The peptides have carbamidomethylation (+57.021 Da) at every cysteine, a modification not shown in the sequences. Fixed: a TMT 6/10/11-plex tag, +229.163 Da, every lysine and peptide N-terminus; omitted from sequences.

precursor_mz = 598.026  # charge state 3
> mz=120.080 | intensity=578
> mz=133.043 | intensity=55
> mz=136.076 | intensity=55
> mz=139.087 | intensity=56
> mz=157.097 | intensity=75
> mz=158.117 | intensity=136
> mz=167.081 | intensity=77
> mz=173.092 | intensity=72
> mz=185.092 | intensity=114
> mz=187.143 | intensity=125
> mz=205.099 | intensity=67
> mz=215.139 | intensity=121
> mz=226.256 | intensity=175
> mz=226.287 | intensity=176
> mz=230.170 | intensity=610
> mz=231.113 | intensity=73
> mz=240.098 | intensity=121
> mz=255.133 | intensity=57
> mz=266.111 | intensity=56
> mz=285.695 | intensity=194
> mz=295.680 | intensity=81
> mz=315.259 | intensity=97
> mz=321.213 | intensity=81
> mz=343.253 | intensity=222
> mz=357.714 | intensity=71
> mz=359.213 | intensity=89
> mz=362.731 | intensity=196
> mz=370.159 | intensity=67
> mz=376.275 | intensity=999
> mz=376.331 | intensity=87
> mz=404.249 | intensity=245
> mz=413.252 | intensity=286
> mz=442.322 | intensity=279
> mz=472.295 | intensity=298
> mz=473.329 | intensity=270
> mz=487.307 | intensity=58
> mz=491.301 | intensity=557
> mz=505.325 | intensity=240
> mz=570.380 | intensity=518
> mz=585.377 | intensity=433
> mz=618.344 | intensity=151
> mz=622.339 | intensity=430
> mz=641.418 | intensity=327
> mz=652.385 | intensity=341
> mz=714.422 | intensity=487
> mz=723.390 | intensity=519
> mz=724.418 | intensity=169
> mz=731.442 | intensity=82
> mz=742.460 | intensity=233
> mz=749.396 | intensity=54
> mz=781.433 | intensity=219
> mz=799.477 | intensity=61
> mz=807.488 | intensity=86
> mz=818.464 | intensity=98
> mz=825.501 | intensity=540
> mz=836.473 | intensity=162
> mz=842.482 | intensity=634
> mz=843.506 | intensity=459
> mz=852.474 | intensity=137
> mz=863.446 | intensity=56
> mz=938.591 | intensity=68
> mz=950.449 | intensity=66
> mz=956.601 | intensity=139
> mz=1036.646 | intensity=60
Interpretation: IVQATTLLTMDK
Assignment confidence: near certain, 99%
PTMs: only the fixed ones
Formula: C74[13C]8H144N16[15N]2O23S
Matched intensity: 48%
From protein: Afadin (AFDN, P55196)
Protein positions: 846-857
Taxon: Homo sapiens
Neutral mass: 1791.056 Da
Stretches of unproven order: none
What each peak is: 376.275 y1; 230.170 intact tag; 491.301 y2; 825.501 b6-H2O; 723.390 y4; 570.380 b3; 843.506 b6; 622.339 y3; 641.418 b4; 442.322 b2; 742.460 b5; 343.253 b1; 836.473 y5; 956.601 b7; 187.143 TL-CO internal; 215.139 TL internal; 818.464 y5-H2O; 315.259 a1; 173.092 AT internal; 938.591 b7-H2O

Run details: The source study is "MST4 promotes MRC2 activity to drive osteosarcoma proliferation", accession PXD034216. organism=Homo sapiens. The study examines how the kinase MST4 drives osteosarcoma cell proliferation. SaOS-2 osteosarcoma cells overexpressing MST4 were compared with empty-vector control cells (three dish replicates each) by TMT-labelled quantitative proteomics, with follow-up PRM validation and siRNA knockdown of candidate proteins. Conditions of this sample: strain: SaOS-2; material: osteosarcoma cells; tmt mix: MST4 overexpression and empty vector control, three replicates each. The digesting enzyme was trypsin. Mass spectrometer Orbitrap Fusion, fragmentation HCD.